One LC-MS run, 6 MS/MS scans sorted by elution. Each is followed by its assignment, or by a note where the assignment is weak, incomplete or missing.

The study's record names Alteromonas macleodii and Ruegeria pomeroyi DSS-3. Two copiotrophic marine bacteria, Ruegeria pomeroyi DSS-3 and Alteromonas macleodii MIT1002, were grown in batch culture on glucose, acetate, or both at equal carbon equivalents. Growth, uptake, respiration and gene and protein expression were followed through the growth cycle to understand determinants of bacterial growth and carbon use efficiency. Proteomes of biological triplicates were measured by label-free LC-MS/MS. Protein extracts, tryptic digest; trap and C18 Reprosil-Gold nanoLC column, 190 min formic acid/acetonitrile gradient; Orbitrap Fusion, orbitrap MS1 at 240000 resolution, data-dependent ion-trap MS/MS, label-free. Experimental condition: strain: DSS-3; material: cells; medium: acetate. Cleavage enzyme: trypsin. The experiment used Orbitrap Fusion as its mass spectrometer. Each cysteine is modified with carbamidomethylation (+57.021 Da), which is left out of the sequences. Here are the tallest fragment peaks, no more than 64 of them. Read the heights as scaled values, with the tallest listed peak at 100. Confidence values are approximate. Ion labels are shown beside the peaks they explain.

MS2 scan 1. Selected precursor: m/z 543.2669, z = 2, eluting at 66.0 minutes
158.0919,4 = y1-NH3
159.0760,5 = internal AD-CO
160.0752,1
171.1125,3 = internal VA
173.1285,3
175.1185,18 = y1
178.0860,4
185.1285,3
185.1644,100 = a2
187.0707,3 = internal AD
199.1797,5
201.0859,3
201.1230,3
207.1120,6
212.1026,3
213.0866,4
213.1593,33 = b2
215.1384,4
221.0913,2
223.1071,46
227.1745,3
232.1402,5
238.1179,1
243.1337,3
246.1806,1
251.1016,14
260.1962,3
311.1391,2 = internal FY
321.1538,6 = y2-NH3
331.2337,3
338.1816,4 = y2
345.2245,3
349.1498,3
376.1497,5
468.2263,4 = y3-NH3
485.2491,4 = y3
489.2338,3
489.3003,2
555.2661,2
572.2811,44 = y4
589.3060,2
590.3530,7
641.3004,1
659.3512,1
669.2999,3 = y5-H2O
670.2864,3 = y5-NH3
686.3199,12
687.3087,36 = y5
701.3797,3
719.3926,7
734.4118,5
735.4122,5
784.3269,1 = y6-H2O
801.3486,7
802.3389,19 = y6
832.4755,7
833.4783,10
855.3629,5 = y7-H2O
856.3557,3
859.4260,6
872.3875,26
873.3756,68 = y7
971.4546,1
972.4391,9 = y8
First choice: LVADN(+0.98)SFYR (99%)
Modified residues: deamidation on N5
Formula: C49H72N12O16
Precursor error: +0.3 ppm
Protein match: TRAP transporter solute receptor, TAXI family (SPO2187, Q5LRE3)

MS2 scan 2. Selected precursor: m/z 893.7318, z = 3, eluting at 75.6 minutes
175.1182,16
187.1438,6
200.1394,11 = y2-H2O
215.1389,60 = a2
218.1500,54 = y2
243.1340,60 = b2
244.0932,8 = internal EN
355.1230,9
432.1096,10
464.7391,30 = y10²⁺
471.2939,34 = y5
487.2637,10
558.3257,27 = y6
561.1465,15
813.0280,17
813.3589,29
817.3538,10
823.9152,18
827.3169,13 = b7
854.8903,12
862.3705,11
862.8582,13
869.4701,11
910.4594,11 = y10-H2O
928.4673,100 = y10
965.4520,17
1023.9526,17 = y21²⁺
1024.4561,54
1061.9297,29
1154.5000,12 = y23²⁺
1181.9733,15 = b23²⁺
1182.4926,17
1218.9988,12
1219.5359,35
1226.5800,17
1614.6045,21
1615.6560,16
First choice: LEENFGDEIEGSSGQHPGTDSPGVAK with a sodium ion in place of a proton (+21.982 Da); the site is not settled (40%)

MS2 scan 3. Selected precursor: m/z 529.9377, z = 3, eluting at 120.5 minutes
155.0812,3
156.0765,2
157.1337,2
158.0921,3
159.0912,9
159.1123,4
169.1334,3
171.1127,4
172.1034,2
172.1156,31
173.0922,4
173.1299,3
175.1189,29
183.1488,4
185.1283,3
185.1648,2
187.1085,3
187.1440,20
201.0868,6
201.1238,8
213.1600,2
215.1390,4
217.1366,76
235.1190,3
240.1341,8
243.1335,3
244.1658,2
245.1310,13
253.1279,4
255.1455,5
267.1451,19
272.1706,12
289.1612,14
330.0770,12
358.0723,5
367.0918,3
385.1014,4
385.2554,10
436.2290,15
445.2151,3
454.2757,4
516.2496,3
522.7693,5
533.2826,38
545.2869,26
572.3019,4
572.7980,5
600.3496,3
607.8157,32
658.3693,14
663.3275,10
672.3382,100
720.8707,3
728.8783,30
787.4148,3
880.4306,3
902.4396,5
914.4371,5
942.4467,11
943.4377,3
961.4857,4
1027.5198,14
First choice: unidentified

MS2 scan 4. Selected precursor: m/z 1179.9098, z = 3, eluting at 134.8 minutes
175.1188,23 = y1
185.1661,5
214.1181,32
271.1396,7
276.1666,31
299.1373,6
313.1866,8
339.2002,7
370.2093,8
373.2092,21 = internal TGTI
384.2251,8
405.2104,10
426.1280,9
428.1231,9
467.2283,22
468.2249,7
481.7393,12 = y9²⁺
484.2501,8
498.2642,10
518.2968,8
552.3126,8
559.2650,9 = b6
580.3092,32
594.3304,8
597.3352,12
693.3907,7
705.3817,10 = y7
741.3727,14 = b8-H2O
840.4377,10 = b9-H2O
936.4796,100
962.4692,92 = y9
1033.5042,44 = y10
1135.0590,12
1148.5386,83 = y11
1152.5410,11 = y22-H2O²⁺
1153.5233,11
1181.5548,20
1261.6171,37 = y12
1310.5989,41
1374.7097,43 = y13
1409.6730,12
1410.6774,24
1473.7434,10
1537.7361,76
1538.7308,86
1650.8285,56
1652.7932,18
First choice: TGLSAETVVGDALEQGGQYDAVLLDAPCSATGTIR at M+2 (45%) / TGLSAETVVGDALEQGGQ(+0.98)YDAVLLDAPCSATGTIR at M+1 (5%) / TGLSAETVVGDALEQ(+0.98)GGQYDAVLLDAPCSATGTIR at M+1 (5%)

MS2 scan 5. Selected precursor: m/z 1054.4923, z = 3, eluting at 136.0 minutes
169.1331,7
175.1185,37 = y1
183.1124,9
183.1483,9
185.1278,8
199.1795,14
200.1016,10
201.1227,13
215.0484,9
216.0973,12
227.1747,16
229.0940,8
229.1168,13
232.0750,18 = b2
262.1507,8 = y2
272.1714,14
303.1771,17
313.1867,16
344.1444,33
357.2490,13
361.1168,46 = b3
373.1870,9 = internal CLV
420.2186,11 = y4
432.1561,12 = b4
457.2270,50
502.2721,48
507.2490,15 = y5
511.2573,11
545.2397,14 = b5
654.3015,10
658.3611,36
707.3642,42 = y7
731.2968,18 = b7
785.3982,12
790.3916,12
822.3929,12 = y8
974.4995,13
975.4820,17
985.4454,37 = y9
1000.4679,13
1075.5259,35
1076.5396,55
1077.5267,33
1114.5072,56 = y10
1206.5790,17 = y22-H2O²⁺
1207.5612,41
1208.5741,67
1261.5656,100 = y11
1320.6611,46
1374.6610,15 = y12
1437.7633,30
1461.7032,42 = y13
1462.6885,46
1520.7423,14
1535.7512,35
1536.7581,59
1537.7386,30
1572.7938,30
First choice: ACEALGEPVTCLVNNASIFEYDSLSSASR at M+1 (95%)
Modified residues: only the fixed ones
Formula: C133H210N36O49S2
Protein match: Oxidoreductase, short chain dehydrogenase/reductase family (SPO3638, Q5LMC6)

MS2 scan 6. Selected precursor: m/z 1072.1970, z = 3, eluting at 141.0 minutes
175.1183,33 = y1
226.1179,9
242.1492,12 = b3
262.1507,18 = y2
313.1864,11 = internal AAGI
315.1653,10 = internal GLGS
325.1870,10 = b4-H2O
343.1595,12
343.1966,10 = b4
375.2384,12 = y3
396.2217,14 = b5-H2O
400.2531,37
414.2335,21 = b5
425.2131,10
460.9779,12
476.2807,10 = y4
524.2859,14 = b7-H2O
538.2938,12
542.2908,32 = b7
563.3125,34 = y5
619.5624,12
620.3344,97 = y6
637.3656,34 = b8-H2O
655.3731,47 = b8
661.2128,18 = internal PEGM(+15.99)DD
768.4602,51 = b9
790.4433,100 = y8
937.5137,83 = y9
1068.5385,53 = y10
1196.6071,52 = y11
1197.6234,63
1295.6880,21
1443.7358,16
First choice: AAVTAAGIILPEGM(+15.99)DDETFVQMFGLGSTLSR at M+1 (98%)
Modified residues: oxidation on M14
Formula: C140H225N35O47S2
Protein match: Pterin-binding enzyme domain protein (SPO1863, Q5LSA5)